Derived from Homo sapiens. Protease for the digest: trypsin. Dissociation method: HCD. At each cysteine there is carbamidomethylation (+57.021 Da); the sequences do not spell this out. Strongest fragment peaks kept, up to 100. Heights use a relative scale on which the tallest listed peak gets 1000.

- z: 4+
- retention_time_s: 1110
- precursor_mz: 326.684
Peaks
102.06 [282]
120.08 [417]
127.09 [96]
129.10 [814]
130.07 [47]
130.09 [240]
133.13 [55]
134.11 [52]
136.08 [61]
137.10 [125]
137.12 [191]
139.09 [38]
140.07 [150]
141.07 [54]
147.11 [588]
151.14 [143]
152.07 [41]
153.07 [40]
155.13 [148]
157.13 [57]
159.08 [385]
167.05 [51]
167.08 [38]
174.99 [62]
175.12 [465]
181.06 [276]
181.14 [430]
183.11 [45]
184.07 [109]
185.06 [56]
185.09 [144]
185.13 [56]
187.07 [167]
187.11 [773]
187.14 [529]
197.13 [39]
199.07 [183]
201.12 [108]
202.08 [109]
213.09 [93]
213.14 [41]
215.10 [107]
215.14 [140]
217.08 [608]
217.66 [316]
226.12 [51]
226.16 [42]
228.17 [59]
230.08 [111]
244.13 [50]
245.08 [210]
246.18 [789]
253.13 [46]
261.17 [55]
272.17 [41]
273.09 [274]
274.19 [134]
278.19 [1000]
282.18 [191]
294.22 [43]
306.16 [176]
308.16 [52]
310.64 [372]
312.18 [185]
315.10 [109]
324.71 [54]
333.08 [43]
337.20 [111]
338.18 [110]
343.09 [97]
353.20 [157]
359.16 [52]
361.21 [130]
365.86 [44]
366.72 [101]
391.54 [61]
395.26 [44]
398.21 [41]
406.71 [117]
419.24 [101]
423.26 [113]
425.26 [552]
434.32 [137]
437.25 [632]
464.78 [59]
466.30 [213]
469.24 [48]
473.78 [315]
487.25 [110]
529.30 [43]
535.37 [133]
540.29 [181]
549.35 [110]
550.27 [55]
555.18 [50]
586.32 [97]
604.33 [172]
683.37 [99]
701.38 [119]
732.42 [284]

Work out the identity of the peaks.
147.11 (y1 +K), 246.18 (y2 +V), 361.21 (y3 +D), 604.33 (y5 +DK), 732.42 (y6 +K), 366.72 (y6^2), 423.26 (y7^2 +I), 473.78 (y8^2 +T), 129.10 (y1-18), 130.09 (y1-17), 228.17 (y2-18), 586.32 (y5-18), 464.78 (y8-18^2), 529.30 (y9-18^2), 683.37 (b6-17), 201.12 (a2), 102.06 (Imm-E)

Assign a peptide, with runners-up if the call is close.
LDETIKDKDVK [confident, 99%]

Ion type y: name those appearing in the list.
y1, y2, y3, y5, y6, y7 and y8.